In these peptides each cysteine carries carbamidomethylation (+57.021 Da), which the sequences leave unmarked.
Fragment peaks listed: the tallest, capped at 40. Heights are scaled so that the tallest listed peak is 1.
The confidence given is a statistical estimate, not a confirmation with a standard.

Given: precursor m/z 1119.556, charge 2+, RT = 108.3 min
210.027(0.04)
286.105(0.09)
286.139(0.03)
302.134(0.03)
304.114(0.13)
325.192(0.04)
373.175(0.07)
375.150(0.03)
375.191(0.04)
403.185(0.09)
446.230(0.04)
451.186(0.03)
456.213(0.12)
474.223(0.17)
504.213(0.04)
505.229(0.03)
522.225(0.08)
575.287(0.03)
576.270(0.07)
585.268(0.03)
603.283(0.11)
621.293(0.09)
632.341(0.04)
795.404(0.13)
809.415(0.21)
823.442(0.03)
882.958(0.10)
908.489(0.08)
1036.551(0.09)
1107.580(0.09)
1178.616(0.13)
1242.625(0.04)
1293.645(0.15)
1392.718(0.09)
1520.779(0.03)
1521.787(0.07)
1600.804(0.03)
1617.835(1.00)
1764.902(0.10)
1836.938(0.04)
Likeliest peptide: TSDVAFPGAVDAAQLYQQSAAK (99%)
Calculated mass: 2237.0964 Da | Share of listed intensity explained: 85% | Cleavages seen: 13 of 21 | Observed mass: 2237.097 Da | Order taken from the database: T1-D3, G8-A9, Q17-K22
Peak assignments: 1617.835 (y16); 809.415 (y16(2+)); 474.223 (b5); 1293.645 (y12); 1178.616 (y11); 795.404 (y7); 304.114 (b3); 456.213 (b5-18); 603.283 (b6-18); 1764.902 (y17); 882.958 (y17(2+)); 1107.580 (y10); 1036.551 (y9); 621.293 (b6); 1392.718 (y13); 286.105 (b3-18); 403.185 (b4); 908.489 (y8); 373.175 (internal-SDVA); 325.192 (internal-PGAV); 375.191 (a4); 632.341 (y6); 446.230 (a5); 286.139 (internal-DVA); 1520.779 (y15); 1600.804 (y16-17); 302.134 (internal-SDV)

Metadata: Enzymatic digestion was performed using trypsin. Run on Q Exactive.